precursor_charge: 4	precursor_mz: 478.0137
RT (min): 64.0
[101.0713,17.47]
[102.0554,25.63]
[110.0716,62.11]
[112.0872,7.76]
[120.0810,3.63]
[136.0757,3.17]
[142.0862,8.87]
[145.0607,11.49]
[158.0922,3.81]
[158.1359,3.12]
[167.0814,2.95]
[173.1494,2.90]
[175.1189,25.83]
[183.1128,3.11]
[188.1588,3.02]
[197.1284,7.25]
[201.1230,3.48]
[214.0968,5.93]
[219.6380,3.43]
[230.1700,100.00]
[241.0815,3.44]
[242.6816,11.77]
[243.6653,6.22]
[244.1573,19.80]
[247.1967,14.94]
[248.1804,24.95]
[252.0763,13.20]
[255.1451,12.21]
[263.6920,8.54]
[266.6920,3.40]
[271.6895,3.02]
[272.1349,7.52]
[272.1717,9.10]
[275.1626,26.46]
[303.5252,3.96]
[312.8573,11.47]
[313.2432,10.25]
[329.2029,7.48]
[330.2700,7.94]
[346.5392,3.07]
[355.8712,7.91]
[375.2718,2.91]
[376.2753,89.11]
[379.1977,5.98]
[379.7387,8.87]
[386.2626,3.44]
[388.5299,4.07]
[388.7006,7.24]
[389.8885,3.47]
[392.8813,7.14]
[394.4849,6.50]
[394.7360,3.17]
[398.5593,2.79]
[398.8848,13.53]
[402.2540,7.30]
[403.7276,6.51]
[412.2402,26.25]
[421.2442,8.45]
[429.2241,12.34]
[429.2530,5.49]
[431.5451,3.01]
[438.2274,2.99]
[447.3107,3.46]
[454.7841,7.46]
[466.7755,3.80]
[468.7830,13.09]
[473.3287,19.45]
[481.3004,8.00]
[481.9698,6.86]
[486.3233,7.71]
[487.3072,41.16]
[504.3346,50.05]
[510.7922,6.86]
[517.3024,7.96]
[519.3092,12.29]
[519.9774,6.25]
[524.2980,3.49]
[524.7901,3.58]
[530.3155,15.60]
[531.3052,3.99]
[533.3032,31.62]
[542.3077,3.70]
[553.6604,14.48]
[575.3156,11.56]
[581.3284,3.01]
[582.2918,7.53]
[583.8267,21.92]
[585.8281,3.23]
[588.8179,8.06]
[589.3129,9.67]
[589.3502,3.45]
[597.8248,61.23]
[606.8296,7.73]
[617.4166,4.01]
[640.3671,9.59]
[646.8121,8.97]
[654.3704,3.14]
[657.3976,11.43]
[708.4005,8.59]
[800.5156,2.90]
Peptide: [+229.1629]-RRDPS[+79.9663]LEEIQK[+229.1629] - 0.99
Mods: a TMT 6/10/11-plex tag on the N-terminus, phosphorylation on S5 and a TMT 6/10/11-plex tag on K11
Elemental formula: C73[13C]8H140N21[15N]2O27P
Calculated monoisotopic mass: 1908.0236 Da
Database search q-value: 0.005
Protein: Stathmin-4 (Stmn4, P63042)
Neutral mass: 1908.026 Da
Fragment ions: 101.0713 = immonium Q, 102.0554 = immonium E, 112.0872 = immonium R-NH3, 230.1700 = intact tag, 244.1573 = y2-NH3++, 271.6895 = b2++, 329.2029 = b3++, 376.2753 = y1, 388.5299 = b7+++, 412.2402 = b5-H3PO4++, 429.2530 = y5-H2O++, 431.5451 = b8+++, 468.7830 = b6-H3PO4++, 486.3233 = y2-H2O, 487.3072 = y2-NH3, 504.3346 = y2, 533.3032 = b7-H3PO4++, 582.2918 = b7++, 597.8248 = b8-H3PO4++, 617.4166 = y3, 640.3671 = b3-NH3, 646.8121 = b8++, 654.3704 = b9-H3PO4++, 657.3976 = b3

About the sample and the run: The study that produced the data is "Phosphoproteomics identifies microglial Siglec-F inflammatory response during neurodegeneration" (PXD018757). Organism of origin: Mus musculus. The sample: method: TMT labelled, phosphopeptide enrichment, LC-MS/MS. Proteins were proteolysed with trypsin. MS2 fragmentation method: HCD.